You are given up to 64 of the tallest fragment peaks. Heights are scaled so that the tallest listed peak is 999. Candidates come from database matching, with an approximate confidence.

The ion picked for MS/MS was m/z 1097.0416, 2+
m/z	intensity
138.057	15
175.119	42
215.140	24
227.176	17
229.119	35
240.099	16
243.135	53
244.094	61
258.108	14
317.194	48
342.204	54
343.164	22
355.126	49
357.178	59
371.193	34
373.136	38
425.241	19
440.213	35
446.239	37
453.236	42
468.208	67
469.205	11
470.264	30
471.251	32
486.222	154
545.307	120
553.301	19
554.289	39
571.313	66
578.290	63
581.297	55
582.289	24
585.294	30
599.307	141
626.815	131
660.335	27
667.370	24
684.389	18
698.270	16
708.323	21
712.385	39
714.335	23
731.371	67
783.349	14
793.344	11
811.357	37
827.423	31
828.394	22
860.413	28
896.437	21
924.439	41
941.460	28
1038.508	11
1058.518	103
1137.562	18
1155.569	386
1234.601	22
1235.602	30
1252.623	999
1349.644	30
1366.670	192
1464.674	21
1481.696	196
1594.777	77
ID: LEQDLIDNPPPTEADVEAAR
Posterior probability: 0.99
Chemical formula: C93H149N25O36; Precursor mass error: +4.1 ppm; Bond coverage: 16 of 19; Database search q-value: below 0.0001
Fragment ions:
mz,ion
175.119,y1
317.194,y3
446.239,y4
545.307,y5
660.335,y6
731.371,y7
860.413,y8
1058.518,y10
1155.569,y11
578.290,y11^2
1252.623,y12
626.815,y12^2
1366.670,y13
1481.696,y14
1594.777,y15
243.135,b2
371.193,b3
486.222,b4
599.307,b5
712.385,b6
827.423,b7
941.460,b8
1038.508,b9
1137.562,y11-18
1234.601,y12-18
1235.602,y12-17
1349.644,y13-17
1464.674,y14-17
468.208,b4-18
581.297,b5-18
924.439,b8-17
215.140,a2
571.313,a5
227.176,LI internal
229.119,DL internal
240.099,EQ-18 internal
244.094,QD internal
258.108,EQ internal
342.204,DLI internal
343.164,IDN internal
355.126,EQD-18 internal
357.178,QDL internal
373.136,EQD internal
440.213,IDNP internal
470.264,QDLI internal

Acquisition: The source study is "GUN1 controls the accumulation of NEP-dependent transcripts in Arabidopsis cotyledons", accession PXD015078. Sample from Arabidopsis thaliana. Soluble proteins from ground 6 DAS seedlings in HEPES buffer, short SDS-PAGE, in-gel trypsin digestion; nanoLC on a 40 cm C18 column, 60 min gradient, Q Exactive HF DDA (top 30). The sample: strain: Col-0; genotype: wild type; material: seedlings (cotyledons); treatment: none (no lincomycin); time: 6 days after sowing; extract: soluble protein fraction. Protease used: trypsin.